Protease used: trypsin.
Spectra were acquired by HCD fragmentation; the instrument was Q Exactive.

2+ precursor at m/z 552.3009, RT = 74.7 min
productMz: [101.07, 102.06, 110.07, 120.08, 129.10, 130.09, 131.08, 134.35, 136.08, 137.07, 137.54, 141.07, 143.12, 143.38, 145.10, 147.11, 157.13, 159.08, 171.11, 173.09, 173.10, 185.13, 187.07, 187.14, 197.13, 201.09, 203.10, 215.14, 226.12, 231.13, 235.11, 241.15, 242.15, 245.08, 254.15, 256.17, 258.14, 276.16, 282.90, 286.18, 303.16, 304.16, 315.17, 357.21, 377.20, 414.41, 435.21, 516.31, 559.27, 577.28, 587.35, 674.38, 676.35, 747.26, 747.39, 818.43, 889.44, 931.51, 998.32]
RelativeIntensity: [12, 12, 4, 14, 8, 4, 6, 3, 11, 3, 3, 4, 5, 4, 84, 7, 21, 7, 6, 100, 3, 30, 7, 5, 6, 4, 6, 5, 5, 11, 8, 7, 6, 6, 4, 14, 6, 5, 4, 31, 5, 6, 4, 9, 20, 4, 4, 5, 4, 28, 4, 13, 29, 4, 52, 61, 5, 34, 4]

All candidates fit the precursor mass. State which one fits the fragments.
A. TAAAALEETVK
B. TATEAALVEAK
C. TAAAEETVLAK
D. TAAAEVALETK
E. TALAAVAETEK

The peptide is TALAAVAETEK (E). Count the b and y ions that match: 5 for A, 3 for B, 4 for C, 5 for D and 11 for E.

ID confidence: 99%
Assignments: 147.11 -> y(1) +K; 276.16 -> y(2) +E; 377.20 -> y(3) +T; 577.28 -> y(5) +AE; 676.35 -> y(6) +V; 747.39 -> y(7) +A; 818.43 -> y(8) +A; 931.51 -> y(9) +L; 173.09 -> b(2) +TA; 286.18 -> b(3) +L; 357.21 -> b(4) +A; 129.10 -> y(1)-H2O; 130.09 -> y(1)-NH3; 258.14 -> y(2)-H2O; 145.10 -> a(2); 143.12 -> internal-AV-CO; 157.13 -> internal-AL-CO; 171.11 -> internal-AV; 185.13 -> internal-AL; 201.09 -> internal-AE; 242.15 -> internal-AAV; 256.17 -> internal-ALA; 102.06 -> imm. E